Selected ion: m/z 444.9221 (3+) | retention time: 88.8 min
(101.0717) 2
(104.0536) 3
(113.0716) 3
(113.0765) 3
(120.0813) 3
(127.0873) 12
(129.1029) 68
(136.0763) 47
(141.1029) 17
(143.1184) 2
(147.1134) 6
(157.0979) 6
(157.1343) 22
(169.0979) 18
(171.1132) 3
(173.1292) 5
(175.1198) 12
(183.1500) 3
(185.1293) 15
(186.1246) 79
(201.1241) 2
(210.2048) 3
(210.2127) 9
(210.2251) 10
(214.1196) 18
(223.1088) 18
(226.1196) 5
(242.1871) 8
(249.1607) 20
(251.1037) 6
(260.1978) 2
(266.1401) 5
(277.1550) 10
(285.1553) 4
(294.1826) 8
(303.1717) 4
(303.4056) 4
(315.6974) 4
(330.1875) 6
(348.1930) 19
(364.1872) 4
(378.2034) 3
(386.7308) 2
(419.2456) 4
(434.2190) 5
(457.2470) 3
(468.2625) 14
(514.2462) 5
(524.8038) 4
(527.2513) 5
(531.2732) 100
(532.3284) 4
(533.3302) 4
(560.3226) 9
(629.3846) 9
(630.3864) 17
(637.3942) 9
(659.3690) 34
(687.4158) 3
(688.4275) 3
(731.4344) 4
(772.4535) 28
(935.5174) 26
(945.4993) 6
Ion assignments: 175.1198 (y1 +R), 434.2190 (y3 +MQ), 531.2732 (y4 +P), 266.1401 (y4++), 659.3690 (y5 +K), 330.1875 (y5++), 772.4535 (y6 +L), 386.7308 (y6++), 935.5174 (y7 +Y), 468.2625 (y7++), 524.8038 (y8++ +I), 560.3226 (y9++ +A), 214.1196 (b2 +NV), 285.1553 (b3 +A), 514.2462 (y4-NH3), 186.1246 (a2), 143.1184 (int(VA-CO)), 157.1343 (int(AI-CO)), 171.1132 (int(VA)), 185.1293 (int(AI)), 242.1871 (int(LK)), 249.1607 (int(IY-CO)), 277.1550 (int(IY)), 348.1930 (int(AIY)), 101.0717 (Q immonium), 104.0536 (M immonium), 136.0763 (Y immonium)
Peptide call: NVAIYLKPMQR
How sure: confident
PTMs: none; Molecular formula: C60H101N17O15S; Calculated monoisotopic mass: 1331.7384 Da; Error: +4.6 ppm; Intensity explained: 63%; Cleavages seen: 8 of 10; Protein: Probable cytochrome P450 12c1, mitochondrial (Cyp12c1, Q9VVR9); Organism: Drosophila melanogaster; Neutral mass: 1331.744 Da

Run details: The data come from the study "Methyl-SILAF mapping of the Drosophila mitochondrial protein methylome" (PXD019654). Sample organism: Drosophila melanogaster. For digestion, trypsin was used. Dissociation method: HCD.